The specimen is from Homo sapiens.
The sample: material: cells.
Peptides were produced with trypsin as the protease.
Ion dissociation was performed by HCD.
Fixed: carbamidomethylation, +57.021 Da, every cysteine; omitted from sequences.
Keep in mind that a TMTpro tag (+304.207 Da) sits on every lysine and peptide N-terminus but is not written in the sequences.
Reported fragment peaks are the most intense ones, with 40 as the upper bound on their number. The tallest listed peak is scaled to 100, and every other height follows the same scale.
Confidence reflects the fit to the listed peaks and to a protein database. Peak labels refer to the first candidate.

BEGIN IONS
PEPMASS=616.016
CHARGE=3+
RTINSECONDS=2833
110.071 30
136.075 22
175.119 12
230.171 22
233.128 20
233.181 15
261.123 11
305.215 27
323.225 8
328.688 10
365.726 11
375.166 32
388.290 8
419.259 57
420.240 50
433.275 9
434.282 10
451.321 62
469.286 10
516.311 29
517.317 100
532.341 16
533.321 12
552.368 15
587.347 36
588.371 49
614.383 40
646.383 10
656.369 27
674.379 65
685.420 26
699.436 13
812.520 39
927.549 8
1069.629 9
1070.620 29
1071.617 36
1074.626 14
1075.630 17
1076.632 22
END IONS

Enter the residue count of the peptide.
Peptide length = 11 residues.

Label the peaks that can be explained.
y(1) at 451.321, y(2) at 614.383, y(3) at 685.420, b(1) at 419.259, b(2) at 516.311, b(3) at 587.347, b(4) at 674.379, b(4)-H2O at 656.369, a(4) at 646.383, int. PYN at 375.166, imm Y at 136.075, cleaved tag at 305.215

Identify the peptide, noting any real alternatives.
NPASPYNLAYK (99%)

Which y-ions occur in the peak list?
y1, y2 and y3.